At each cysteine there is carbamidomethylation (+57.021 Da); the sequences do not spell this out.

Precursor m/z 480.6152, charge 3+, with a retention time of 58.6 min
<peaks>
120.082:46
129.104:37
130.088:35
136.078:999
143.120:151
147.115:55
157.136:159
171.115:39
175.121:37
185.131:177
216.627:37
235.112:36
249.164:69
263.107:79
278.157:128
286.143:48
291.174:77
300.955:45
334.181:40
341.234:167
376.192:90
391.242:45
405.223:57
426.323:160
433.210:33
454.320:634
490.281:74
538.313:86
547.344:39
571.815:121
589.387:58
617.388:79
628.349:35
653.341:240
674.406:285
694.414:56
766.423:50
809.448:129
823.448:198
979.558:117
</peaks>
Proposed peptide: RIALYGIDFLMK 99%
Theoretical neutral mass: 1438.8006 Da
Explained intensity: 82%
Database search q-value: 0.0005
Protein's organism: Carnobacterium divergens
Observed mass: 1438.824 Da
Identified fragments:
<peaks>
120.082:46 (imm. F)
129.104:37 (y1-H2O)
130.088:35 (y1-NH3)
136.078:999 (imm. Y)
143.120:151 (internal GI-CO)
147.115:55 (y1)
157.136:159 (internal IA-CO)
171.115:39 (internal GI)
175.121:37 (?)
185.131:177 (internal IA)
216.627:37 (?)
235.112:36 (internal DF-CO)
249.164:69 (?)
263.107:79 (internal DF)
278.157:128 (y2)
286.143:48 (internal GID)
291.174:77 (?)
300.955:45 (?)
334.181:40 (internal LYG)
341.234:167 (b3)
376.192:90 (internal IDF)
391.242:45 (y3)
405.223:57 (?)
426.323:160 (a4)
433.210:33 (?)
454.320:634 (b4)
490.281:74 (?)
538.313:86 (y4)
547.344:39 (?)
571.815:121 (?)
589.387:58 (a5)
617.388:79 (b5)
628.349:35 (?)
653.341:240 (y5)
674.406:285 (b6)
694.414:56 (?)
766.423:50 (y6)
809.448:129 (?)
823.448:198 (y7)
979.558:117 (?)
</peaks>

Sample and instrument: The sample: material: bacterial cells; medium: meat simulation medium; time: exponential growth phase. The peptides result from digestion with trypsin. Tandem mass spectra were obtained on Q Exactive HF-X by means of HCD fragmentation.